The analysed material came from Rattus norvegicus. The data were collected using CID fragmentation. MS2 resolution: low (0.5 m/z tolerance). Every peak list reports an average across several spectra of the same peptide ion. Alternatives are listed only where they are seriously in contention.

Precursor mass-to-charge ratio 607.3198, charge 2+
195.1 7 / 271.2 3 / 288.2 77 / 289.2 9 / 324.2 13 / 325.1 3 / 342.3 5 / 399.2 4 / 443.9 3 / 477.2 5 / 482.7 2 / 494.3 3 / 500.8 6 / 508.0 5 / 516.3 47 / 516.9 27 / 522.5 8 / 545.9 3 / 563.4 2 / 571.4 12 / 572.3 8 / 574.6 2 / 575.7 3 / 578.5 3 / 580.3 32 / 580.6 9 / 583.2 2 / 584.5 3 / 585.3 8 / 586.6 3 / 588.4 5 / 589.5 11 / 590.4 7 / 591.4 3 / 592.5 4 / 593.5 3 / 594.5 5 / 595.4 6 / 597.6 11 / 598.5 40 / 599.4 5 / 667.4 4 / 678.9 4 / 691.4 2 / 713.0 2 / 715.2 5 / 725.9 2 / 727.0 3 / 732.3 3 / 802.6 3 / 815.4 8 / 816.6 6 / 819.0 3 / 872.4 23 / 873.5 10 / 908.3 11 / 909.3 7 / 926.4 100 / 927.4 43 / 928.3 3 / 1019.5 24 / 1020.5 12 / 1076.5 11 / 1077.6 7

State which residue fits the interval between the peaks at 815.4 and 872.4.
Difference 57.0, in line with glycine (G) (residue mass 57.0).

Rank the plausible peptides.
HGFGPITTDIR, 99%

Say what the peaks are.
- 926.4: b9
- 288.2: y2
- 927.4: b9 iso1
- 598.5: precursor-H2O++
- 1019.5: y9
- 872.4: y8
- 324.2: b3-H2O
- 1020.5: y9 iso1
- 1076.5: y10
- 908.3: b9-H2O
- 873.5: y8 iso1
- 815.4: y7
- 195.1: b2
- 1077.6: y10 iso1
- 909.3: b9-H2O iso1
- 399.2: b4
- 271.2: y2-NH3